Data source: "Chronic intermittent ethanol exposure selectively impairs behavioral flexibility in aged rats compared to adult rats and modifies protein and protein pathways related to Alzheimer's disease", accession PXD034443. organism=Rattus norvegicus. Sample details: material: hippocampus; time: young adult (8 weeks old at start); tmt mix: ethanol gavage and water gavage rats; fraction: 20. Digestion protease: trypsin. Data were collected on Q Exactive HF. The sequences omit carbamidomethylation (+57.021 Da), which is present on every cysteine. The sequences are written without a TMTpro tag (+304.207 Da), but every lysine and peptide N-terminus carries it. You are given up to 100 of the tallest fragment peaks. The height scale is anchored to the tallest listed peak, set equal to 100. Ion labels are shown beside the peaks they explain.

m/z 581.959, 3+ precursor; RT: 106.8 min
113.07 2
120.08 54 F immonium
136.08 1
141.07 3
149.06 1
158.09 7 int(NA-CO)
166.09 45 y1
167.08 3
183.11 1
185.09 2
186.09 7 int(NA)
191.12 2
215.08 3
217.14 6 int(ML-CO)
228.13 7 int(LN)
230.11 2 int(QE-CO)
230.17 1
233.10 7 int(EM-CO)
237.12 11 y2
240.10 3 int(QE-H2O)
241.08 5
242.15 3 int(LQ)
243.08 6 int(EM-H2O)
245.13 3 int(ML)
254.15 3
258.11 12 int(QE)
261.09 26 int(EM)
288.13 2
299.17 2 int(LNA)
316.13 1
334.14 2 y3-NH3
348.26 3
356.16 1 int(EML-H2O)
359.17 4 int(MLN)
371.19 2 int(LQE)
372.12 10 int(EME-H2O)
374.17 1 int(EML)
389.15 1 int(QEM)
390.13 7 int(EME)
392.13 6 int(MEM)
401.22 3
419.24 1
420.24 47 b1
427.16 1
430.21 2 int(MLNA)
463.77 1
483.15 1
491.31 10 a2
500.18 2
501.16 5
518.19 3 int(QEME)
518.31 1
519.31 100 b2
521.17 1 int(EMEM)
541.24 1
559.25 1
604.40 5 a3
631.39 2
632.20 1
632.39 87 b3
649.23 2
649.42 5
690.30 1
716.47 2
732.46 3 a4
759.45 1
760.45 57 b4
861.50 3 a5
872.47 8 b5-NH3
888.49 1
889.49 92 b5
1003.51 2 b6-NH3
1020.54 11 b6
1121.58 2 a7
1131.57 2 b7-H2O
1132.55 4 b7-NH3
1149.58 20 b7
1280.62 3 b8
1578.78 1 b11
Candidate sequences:
#1 DVLQEMEMLNAF (high, 99%)
PTMs: only the fixed ones
Molecular formula: C70[13C]7H123N15[15N]2O24S2
Intensity explained: 91%
Cleavages seen: 10 of 11
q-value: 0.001
Protein: Vesicle-fusing ATPase (Nsf, Q9QUL6)
Neutral mass: 1742.855 Da
Order not fixed by the main ion series: L9-N10